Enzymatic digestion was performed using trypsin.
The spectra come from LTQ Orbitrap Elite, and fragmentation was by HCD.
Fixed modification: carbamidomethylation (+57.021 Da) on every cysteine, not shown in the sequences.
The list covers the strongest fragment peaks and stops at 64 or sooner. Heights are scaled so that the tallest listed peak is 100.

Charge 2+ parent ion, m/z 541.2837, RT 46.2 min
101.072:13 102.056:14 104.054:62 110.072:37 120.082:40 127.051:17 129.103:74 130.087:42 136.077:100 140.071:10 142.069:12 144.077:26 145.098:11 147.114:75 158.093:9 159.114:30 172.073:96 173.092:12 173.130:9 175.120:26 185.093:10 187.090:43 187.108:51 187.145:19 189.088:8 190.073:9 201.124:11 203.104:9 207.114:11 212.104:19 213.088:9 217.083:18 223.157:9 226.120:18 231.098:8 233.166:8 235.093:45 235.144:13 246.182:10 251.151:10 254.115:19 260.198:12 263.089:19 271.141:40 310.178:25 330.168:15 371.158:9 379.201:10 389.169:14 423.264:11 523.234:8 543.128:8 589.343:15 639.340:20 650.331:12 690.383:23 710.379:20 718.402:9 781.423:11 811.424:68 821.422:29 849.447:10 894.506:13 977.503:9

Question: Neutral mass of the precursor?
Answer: It comes to 1080.553 Da, via (m/z − 1.00728) × 2.

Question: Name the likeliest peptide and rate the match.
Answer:
* NGVTASELYK 0.99

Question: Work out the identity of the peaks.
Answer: {"102.056": "imm E", "129.103": "y1-18", "130.087": "y1-17", "136.077": "imm Y", "144.077": "a2", "147.114": "y1", "172.073": "b2", "254.115": "b3-17", "271.141": "b3", "310.178": "y2", "330.168": "int SEL", "389.169": "int TASE", "423.264": "y3", "639.340": "y5", "710.379": "y6", "811.424": "y7"}

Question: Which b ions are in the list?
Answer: b2 and b3.

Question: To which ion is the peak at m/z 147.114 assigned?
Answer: The identity of the m/z 147.114 peak is y1: the last residue (K), charge 1+.

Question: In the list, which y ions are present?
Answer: y1, y2, y3, y5, y6 and y7.